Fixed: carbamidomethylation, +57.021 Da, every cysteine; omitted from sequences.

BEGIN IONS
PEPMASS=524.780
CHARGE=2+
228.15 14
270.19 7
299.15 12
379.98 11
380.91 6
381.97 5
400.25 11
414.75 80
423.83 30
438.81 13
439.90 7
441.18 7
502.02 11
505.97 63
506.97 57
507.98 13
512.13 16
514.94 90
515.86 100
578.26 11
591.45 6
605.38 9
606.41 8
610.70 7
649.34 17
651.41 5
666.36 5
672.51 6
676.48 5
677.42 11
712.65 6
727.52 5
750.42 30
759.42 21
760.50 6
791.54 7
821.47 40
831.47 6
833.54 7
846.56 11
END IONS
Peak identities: 578.26 (y5), 649.34 (y6), 750.42 (y7), 821.47 (y8), 228.15 (b2), 299.15 (b3), 400.25 (b4), 515.86 (precursor-18^2)
Putative IDs:
1. NLATAANFAR | very high, 99%
Modified residues: none; Molecular formula: C45H73N15O14; Share of listed intensity explained: 30%; Cleavages seen: 4 of 9; Measured neutral mass: 1047.545 Da; Order not shown by the fragments: N1-L2, A6-R10

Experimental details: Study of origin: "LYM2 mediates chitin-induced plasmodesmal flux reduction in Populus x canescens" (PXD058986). Taxon: Populus tremula x Populus alba. The sample: strain: INRA 717-1B4; material: leaf; extract: chitin bead affinity pull-down, SDS-PAGE gel slice in-gel tryptic digest. Proteolysis was carried out with trypsin. Spectra were acquired on LTQ Orbitrap Velos. Expect fragment mass errors of up to 0.5 m/z.